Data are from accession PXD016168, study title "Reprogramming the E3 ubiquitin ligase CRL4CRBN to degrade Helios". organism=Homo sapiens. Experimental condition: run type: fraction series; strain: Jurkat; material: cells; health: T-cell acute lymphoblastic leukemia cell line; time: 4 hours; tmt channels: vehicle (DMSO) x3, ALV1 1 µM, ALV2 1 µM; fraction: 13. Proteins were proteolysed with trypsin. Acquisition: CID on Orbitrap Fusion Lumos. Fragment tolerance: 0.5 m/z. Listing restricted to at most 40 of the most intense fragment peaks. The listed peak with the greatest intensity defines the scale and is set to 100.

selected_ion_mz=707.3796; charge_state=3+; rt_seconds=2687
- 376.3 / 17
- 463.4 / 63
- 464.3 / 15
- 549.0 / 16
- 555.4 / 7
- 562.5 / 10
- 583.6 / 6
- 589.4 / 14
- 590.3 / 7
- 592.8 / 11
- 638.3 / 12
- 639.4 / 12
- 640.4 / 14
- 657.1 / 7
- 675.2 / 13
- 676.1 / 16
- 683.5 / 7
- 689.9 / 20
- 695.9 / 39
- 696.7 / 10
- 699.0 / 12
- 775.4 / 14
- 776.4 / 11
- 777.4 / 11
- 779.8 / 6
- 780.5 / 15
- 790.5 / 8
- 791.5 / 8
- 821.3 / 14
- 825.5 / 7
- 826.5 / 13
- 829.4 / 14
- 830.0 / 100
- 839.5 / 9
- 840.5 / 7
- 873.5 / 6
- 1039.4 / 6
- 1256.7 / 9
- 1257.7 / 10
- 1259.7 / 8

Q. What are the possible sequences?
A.
1) [TMT6plex]-EPVGAGVSSTSENNVSK[TMT6plex] (prob. 0.99)

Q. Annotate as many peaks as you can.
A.
y_1	376.3
y_2	463.4
y_3	562.5
y_5	790.5
b_3	555.4
b_5	683.5
b_7	839.5
b_14^2	779.8
b_15^2	829.4
b_10-18^2	549.0
b_12-18^2	657.1
y_2+i	464.3

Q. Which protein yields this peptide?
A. Isoform 3 of Kinesin-like protein KIF1B (KIF1B, O60333-3), residues 876 to 892.

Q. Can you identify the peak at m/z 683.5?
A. The peak at m/z 683.5 comes from b_5, that is, the first 5 residues (EPVGA), charge 1+.

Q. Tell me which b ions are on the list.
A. b3, b5, b7, b14 and b15.

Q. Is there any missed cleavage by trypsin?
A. There are none.